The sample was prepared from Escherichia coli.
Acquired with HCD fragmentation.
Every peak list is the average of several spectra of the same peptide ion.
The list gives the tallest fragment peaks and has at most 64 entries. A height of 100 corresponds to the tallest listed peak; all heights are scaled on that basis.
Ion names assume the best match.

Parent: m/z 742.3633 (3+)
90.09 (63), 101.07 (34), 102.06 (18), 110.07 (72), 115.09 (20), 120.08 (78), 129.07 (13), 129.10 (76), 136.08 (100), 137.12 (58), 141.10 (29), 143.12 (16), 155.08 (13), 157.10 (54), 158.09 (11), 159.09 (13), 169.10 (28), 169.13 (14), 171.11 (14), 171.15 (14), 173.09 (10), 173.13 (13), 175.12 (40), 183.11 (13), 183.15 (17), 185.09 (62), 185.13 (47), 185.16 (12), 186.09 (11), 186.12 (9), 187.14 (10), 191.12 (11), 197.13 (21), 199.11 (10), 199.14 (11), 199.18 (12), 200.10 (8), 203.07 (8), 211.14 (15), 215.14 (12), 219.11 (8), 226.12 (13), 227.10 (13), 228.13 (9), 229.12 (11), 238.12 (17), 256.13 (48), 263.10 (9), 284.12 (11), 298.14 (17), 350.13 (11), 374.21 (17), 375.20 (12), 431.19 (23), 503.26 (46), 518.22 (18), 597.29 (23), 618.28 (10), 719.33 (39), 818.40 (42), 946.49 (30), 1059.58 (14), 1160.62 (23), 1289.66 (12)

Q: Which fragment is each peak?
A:
mz,ion
175.12,y(1) +R
374.21,y(3) +AQ
503.26,y(4) +E
618.28,y(5) +D
719.33,y(6) +T
818.40,y(7) +V
946.49,y(8) +K
1059.58,y(9) +L
1160.62,y(10) +T
1289.66,y(11) +E
185.09,b(2) +SP
256.13,b(3) +A
518.22,b(5) +FD
158.09,y(1)-NH3
238.12,b(3)-H2O
157.10,a(2)
228.13,a(3)
350.13,internal-FDS
431.19,internal-PAFD
101.07,imm. Q
102.06,imm. E
120.08,imm. F

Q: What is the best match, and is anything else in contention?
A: SPAFDSIM(+15.99)AETLKVTDEAQR
Match confidence: almost certain, 99%

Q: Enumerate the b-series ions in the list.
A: b2, b3 and b5.

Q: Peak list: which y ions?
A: y1, y3, y4, y5, y6, y7, y8, y9, y10 and y11.

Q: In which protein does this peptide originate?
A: Periplasmic oligopeptide-binding protein OppA (oppA, P23843), residues 469 to 488.